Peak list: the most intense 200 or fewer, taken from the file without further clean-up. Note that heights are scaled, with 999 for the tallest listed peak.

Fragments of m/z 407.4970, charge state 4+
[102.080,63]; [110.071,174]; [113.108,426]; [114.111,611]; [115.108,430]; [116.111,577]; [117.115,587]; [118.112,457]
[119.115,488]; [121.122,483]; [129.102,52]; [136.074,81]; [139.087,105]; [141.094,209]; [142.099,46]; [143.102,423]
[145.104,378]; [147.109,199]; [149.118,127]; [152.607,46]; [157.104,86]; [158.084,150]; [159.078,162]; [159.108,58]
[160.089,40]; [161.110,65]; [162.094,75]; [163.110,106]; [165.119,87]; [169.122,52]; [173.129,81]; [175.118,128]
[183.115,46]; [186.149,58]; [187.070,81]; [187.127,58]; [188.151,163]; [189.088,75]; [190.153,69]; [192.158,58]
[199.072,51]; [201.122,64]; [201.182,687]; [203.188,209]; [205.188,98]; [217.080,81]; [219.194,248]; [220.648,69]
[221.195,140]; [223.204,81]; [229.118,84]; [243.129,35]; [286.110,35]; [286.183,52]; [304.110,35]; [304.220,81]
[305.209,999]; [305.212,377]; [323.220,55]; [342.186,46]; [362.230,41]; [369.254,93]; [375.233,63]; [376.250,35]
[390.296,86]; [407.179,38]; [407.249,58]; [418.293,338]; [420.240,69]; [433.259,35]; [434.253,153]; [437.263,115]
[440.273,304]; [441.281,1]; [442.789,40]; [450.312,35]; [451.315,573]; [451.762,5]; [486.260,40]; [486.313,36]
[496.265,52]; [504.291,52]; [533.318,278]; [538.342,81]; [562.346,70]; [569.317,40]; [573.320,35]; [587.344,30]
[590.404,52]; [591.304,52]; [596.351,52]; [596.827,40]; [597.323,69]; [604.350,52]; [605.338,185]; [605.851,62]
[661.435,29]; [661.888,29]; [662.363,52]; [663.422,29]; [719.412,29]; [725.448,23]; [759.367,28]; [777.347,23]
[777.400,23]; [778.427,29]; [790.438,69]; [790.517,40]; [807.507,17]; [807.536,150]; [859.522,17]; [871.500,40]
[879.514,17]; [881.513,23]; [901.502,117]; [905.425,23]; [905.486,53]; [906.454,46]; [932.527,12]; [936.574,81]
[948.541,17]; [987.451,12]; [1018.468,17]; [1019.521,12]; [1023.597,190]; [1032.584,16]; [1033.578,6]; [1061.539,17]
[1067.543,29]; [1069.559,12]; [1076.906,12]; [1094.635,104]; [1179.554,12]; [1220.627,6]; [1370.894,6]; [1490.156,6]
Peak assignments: y1 451.315, y4 807.536, y5 936.574, y6 1023.597, y7 1094.635, y8++ 605.338, b1 418.293, b2 533.318, b3 604.350, y4-NH3 790.517, y8-NH3++ 596.827, a1 390.296, whole tag 305.209, reporter 113.108, reporter 114.111, reporter 115.108, reporter 116.111, reporter 117.115, reporter 118.112, reporter 119.115, reporter 121.122
Rank 1: [iTRAQ8plex]-LDASESLRK[iTRAQ8plex]
Confidence in the match: very high
Theoretical neutral mass: 1625.9562 Da
Explained intensity: 45%
Bonds covered: 6 of 8
Protein's organism: Homo sapiens
Stretches of unproven order: S6-R8

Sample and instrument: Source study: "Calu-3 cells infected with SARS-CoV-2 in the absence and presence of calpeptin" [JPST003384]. The sample under study is from Homo sapiens. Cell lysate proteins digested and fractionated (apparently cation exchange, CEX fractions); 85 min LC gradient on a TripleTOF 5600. Experimental condition: strain: Calu-3; material: cells. The proteins had been digested by trypsin. The instrument in this experiment was TripleTOF 5600.